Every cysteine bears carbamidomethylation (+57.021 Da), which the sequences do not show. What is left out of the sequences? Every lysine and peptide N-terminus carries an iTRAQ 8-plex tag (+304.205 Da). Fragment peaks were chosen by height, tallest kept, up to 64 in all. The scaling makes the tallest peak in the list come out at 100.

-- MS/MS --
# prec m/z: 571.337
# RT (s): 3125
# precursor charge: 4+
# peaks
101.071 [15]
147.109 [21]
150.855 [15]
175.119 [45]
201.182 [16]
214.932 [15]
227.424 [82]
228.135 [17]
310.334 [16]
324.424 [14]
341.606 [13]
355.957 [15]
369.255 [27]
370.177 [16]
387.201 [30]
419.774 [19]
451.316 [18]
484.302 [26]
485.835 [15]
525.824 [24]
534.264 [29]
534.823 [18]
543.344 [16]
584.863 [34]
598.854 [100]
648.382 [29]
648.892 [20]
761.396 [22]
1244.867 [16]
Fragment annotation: 175.119 is y1 +R | 387.201 is y3 +PD | 534.264 is y4 +F | 761.396 is y6 +NL | 369.255 is b1^2+ +K | 419.774 is b2^2+ +T | 484.302 is b3^2+ +E | 534.823 is b4^2+ +T | 598.854 is b5^2+ +Q | 648.382 is b6^2+ +V | 370.177 is y3-NH3 | 525.824 is b4-H2O^2+ | 228.135 is int QV | 101.071 is immonium Q
Candidate: KTETQVLLNLFPDR (0.99)
Chemical formula: C89[13C]14H172N26[15N]2O29
Theoretical neutral mass: 2281.3255 Da
Precursor neutral mass: 2281.319 Da

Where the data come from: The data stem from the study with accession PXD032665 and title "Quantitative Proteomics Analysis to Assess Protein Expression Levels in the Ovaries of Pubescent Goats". The biological source of the sample is Capra hircus. Sample details: strain: Anhui white goat; material: ovary; itraq mix: prepubertal and pubertal ovaries. Peptides were generated by digestion with trypsin. The instrument in this experiment was Q Exactive HF.